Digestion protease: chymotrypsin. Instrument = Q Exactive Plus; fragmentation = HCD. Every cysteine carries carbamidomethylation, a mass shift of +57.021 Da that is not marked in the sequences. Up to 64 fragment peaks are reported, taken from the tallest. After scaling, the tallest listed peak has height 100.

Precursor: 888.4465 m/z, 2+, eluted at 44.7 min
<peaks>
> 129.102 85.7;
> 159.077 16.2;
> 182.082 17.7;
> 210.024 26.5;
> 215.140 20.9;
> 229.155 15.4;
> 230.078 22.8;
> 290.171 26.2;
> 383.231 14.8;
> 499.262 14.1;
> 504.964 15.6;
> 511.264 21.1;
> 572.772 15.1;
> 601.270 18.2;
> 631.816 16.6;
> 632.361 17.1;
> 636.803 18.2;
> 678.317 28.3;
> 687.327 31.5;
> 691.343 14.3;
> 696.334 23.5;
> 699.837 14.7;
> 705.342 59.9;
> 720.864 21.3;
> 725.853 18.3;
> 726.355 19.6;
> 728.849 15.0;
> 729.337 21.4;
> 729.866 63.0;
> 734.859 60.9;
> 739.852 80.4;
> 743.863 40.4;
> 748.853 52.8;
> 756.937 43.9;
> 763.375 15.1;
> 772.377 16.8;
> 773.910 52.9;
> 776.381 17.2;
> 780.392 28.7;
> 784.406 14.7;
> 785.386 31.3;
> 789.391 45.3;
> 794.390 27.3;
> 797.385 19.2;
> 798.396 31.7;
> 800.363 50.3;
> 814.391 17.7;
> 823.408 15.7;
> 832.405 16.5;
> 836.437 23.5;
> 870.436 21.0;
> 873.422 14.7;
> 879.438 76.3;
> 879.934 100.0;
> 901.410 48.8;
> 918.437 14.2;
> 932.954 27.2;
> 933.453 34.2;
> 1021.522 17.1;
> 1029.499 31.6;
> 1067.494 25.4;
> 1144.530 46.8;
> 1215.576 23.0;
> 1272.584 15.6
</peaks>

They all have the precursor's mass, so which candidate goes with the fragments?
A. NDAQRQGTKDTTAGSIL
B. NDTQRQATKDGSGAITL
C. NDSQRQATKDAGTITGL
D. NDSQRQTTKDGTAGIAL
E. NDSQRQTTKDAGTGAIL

NDSQRQATKDAGTITGL, listed as C. Number of matched b and y ions: 3 for A, 5 for B, 17 for C, 4 for D and 4 for E.

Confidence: almost certain
Peak identities: 159.077 internal GT, 215.140 internal TI, 230.078 b2, 290.171 y3, 572.772 b10 2+, 601.270 b5, 632.361 y7, 636.803 b12 2+, 678.317 b13-H2O 2+, 687.327 b13 2+, 729.337 b6, 734.859 b14-H2O 2+, 743.863 b14 2+, 773.910 y15 2+, 785.386 b15-H2O 2+, 794.390 b15 2+, 800.363 b7, 814.391 b16-NH3 2+, 873.422 a8, 879.438 parent-H2O 2+, 879.934 parent-NH3 2+, 901.410 b8, 1029.499 b9, 1144.530 b10, 1215.576 b11, 1272.584 b12